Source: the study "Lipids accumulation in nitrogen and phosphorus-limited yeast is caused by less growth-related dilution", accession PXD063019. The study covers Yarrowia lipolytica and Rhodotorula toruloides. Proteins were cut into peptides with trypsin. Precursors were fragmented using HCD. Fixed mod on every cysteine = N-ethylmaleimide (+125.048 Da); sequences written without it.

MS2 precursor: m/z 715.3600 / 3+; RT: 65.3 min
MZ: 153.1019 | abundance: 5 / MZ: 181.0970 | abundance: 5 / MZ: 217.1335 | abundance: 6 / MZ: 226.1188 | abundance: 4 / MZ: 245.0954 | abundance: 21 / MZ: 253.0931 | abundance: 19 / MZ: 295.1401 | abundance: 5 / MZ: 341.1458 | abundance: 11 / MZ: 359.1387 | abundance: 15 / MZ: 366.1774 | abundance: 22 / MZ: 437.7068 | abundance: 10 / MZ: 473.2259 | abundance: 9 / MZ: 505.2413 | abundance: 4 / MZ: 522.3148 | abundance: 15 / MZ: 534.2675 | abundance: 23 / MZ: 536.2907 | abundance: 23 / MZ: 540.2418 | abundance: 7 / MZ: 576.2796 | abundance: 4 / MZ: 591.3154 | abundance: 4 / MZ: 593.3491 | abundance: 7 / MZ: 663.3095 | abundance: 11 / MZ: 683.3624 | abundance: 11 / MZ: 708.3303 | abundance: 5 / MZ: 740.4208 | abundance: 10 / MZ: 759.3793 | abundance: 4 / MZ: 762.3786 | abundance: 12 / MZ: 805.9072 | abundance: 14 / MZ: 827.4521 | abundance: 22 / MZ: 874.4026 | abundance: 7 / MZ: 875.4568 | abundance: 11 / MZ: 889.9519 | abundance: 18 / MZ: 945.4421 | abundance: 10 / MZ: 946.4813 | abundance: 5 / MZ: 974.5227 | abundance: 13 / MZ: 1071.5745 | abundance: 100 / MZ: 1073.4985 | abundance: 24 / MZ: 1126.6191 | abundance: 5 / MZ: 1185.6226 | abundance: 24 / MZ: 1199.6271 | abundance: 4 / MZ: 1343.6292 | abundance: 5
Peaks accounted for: 522.31 -> y4 | 593.35 -> y5 +A | 740.42 -> y6 +F | 827.45 -> y7 +S | 974.52 -> y8 +F | 1071.57 -> y9 +P | 536.29 -> y9^2 | 1199.63 -> y10 +Q | 805.91 -> y14^2 | 889.95 -> y16^2 +PA | 253.09 -> b2 +DH | 366.18 -> b3 +L | 534.27 -> b5 +PA | 759.38 -> b7 +PQ | 874.40 -> b8 +D | 437.71 -> b8^2 | 945.44 -> b9 +A | 473.23 -> b9^2 | 1073.50 -> b10 +Q | 591.32 -> y10-18^2 | 226.12 -> PQ internal | 341.15 -> PQD internal | 540.24 -> PQDAQ internal
Putative peptide: DHLPAPQDAQPFSFAPHLR [very strong]
Modifications: none | Precursor error: -0.8 ppm | Cleavages seen: 12 of 18 | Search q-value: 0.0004 | Source protein: Ubiquitin carboxyl-terminal hydrolase (FGENESH: predicted gene_4.117, A0A0K3CD58) | Organism: Rhodotorula toruloides | Precursor neutral mass: 2143.058 Da | Stretches of unproven order: D1-H2, P4-A5, P6-Q7, P16-R19